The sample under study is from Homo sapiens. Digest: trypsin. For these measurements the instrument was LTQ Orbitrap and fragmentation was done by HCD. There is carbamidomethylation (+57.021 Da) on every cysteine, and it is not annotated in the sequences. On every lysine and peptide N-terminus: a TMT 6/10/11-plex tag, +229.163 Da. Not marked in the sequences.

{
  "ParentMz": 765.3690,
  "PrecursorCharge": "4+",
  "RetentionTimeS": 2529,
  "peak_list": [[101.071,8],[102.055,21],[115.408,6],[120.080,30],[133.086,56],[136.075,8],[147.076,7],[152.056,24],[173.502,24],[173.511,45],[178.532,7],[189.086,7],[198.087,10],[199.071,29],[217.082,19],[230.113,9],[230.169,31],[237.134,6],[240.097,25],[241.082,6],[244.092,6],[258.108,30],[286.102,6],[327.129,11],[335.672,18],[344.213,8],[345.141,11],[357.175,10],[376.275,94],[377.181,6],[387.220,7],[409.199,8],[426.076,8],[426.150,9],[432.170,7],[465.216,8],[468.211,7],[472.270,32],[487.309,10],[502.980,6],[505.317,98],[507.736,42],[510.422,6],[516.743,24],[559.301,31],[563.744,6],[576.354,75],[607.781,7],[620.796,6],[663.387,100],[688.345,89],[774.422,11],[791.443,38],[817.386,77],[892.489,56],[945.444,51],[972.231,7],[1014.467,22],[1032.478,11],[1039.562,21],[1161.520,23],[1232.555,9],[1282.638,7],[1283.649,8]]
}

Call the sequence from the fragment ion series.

Precursor m/z 765.3690, charge 4+, neutral mass 3057.447 Da.

Starting from water plus a proton (19.018), the y series reads from the C-terminus:
y1 376.275: +357.257 = K(+229.16)
y2 505.317: +129.042 = E
y3 576.354: +71.037 = A
y4 663.387: +87.033 = S
y5 791.443: +128.056 = Q
y6 892.489: +101.046 = T
y7 1039.562: +147.073 = F
y9 1282.638: +243.076 = tentatively D + Q, or E + N, order unknown
MH+ minus the last y ion: 1775.82 = an unassigned stretch

Starting from a proton (1.007), the b series reads from the N-terminus:
b1 344.213: +343.206 = N with the terminal +229.16
b2 472.270: +128.057 = Q
b3 559.301: +87.031 = S
b4 688.345: +129.044 = E
b5 817.386: +129.041 = E
b6 945.444: +128.058 = Q
b7 1032.478: +87.034 = S
b8 1161.520: +129.042 = E
b9 1232.555: +71.035 = A

b 1232.555 plus y 1282.638 differs from the neutral mass plus two protons by 544.27 = an unassigned stretch

Combined: NQSEEQSEA[544.27 Da][243.076 Da]FTQSAEK. These steps give only the mass of each gap.

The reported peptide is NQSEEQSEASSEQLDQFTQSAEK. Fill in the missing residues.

544.27 Da is SSEQL, whose residues add up to 544.249.
243.076 Da is DQ, whose residues add up to 243.086.
Calculated mass 3057.442 Da; observed 3057.447 Da.

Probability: 0.99
Ion assignments:
y4 663.387
y2 505.317
y1 376.275
b4 688.345
b5 817.386
y3 576.354
y6 892.489
b6 945.444
y5 791.443
b2 472.270
b3 559.301
cleaved tag 230.169
internal EQ 258.108
imm F 120.080
internal SE-H2O 199.071
internal EQ-H2O 240.097
b8 1161.520
b7-H2O 1014.467
y7 1039.562
imm E 102.055
internal SE 217.082
internal QSE 345.141
b7 1032.478
y5-NH3 774.422
internal QSE-H2O 327.129
internal QLD 357.175
y2-H2O 487.309
internal TQ 230.113
b9 1232.555
b1 344.213
imm Q 101.071
y9 iso1 1283.649
y5-H2O^2 387.220
internal SSEQ 432.170
internal SE-CO 189.086
y9 1282.638
internal DQ 244.092
internal QFT 377.181